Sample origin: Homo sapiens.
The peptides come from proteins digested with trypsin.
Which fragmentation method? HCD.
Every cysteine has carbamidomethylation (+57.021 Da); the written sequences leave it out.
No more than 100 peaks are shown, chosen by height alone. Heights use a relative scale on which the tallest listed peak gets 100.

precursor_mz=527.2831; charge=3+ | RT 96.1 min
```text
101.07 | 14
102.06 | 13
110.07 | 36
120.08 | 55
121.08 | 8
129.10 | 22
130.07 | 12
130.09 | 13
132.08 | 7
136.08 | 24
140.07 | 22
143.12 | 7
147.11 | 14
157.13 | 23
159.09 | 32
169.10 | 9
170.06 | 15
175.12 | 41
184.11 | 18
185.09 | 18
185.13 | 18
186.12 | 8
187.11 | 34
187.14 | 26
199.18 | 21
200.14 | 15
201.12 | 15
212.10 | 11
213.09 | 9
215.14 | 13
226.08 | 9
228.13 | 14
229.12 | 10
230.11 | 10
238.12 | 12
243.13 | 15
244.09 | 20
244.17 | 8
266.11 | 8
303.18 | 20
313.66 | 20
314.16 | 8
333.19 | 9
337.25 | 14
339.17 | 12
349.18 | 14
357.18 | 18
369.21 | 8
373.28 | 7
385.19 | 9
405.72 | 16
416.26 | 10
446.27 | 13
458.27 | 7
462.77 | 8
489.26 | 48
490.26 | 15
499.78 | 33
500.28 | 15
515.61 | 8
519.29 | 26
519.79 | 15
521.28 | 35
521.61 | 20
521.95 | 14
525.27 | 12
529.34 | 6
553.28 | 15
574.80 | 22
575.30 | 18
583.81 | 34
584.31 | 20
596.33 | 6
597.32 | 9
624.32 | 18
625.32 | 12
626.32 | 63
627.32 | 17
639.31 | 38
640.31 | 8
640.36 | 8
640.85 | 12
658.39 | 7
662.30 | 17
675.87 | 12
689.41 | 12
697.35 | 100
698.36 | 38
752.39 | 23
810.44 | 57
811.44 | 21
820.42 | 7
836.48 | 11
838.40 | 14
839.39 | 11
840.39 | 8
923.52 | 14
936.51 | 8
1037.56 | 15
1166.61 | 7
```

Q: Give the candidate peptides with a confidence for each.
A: QTALENLLAHWQR (firm)

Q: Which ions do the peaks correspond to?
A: 101.07 = a1, 102.06 = E immonium, 110.07 = H immonium, 157.13 = AL-CO internal, 159.09 = W immonium, 175.12 = y1, 185.13 = AL internal, 200.14 = NL-CO internal, 212.10 = b2-H2O, 213.09 = b2-NH3, 215.14 = LE-CO internal, 226.08 = EN-H2O internal, 228.13 = NL internal, 230.11 = b2, 243.13 = LE internal, 244.09 = EN internal, 303.18 = y2, 313.66 = y4²⁺, 314.16 = y4²⁺+i, 339.17 = LEN-H2O internal, 349.18 = y5²⁺, 357.18 = LEN internal, 405.72 = y6²⁺, 489.26 = y3, 490.26 = y3+i, 519.29 = y8²⁺, 519.79 = y8²⁺+i, 521.28 = precursor-H2O³⁺, 521.61 = precursor-H2O³⁺+i, 521.95 = precursor-H2O³⁺+2i, 525.27 = b5-H2O, 574.80 = y9-H2O²⁺, 575.30 = y9-H2O²⁺+i, 583.81 = y9²⁺, 584.31 = y9²⁺+i, 626.32 = y4, 627.32 = y4+i, 639.31 = b6-H2O, 675.87 = y11²⁺, 697.35 = y5, 698.36 = y5+i, 752.39 = b7-H2O, 810.44 = y6, 811.44 = y6+i, 923.52 = y7, 936.51 = b9-H2O, 1037.56 = y8, 1166.61 = y9

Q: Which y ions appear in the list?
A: y1, y2, y3, y4, y5, y6, y7, y8, y9 and y11.

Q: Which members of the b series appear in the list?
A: b2.

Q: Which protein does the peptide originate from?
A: Nesprin-1 (SYNE1, Q8NF91), residues 1647 to 1659.

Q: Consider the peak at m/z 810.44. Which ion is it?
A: m/z 810.44 is identified as y6, representing the last 6 residues (LAHWQR), charge 1+.